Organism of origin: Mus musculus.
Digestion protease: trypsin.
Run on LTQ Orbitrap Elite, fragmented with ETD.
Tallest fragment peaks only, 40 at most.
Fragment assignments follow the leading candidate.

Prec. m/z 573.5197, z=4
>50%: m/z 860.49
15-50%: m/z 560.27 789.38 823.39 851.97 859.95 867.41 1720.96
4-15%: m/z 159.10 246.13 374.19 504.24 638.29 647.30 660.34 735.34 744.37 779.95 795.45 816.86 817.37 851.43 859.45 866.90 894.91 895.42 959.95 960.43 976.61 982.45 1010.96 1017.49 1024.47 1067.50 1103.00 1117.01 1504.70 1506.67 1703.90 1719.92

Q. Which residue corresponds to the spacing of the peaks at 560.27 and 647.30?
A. The match is serine (S): gap 87.03, residue mass 87.03.

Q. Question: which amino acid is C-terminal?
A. R, that is, arginine.

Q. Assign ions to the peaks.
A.
mz,ion
159.10,z1+
246.13,z2+
374.19,z4+
504.24,c6+
560.27,z5+
638.29,z11++
647.30,z6+
660.34,c7+
735.34,z20+++
789.38,c8+
816.86,z14++
817.37,z14++ M+1
823.39,c15++
866.90,c16++
867.41,c16++ M+1
894.91,z15++
895.42,z15++ M+1
959.95,c17++
1017.49,c10+
1067.50,c20++
1504.70,z13+H+

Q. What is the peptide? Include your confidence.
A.
1. ASPGSSREDISRPC(+57.02)QSWAGSR 99%

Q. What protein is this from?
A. NMDA receptor synaptonuclear signaling and neuronal migration factor (Nsmf, Q99NF2), residues 143 to 163.

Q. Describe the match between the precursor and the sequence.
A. Since the calculated m/z is 573.5200, the error works out to -0.5 ppm.

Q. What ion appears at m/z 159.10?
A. m/z 159.10: z1+, the last residue (R), charge 1+.